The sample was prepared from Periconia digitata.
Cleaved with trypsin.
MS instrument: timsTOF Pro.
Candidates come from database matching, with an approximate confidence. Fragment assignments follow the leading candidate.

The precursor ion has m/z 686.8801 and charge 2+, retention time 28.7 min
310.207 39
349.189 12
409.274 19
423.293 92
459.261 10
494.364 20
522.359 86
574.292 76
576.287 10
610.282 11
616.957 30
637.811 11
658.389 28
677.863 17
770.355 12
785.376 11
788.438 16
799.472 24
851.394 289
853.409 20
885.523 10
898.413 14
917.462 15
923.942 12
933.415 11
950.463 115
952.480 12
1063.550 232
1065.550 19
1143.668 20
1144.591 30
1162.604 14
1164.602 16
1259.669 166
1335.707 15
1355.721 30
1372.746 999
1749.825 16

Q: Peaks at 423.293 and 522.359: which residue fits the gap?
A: The spacing comes out at 99.066. That corresponds to valine (V), residue mass 99.068.

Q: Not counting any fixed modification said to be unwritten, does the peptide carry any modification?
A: No, none to report.

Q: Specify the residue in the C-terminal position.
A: It is arginine (R).

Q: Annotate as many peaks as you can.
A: 349.189 -> y3 +SSR, 574.292 -> y5 +PQ, 851.394 -> y7 +YN, 950.463 -> y8 +V, 1063.550 -> y9 +L, 1162.604 -> y10 +V, 1259.669 -> y11 +P, 310.207 -> b3 +LPV, 423.293 -> b4 +L, 522.359 -> b5 +V, 799.472 -> b7 +YN, 1144.591 -> y10-H2O, 494.364 -> a5, 677.863 -> parent-H2O++, 1372.746 -> parent

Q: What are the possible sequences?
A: LPVLVYNPQSSR
Confidence in the match: 0.99

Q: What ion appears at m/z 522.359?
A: The identity of the m/z 522.359 peak is b5: the first 5 residues (LPVLV), charge 1+.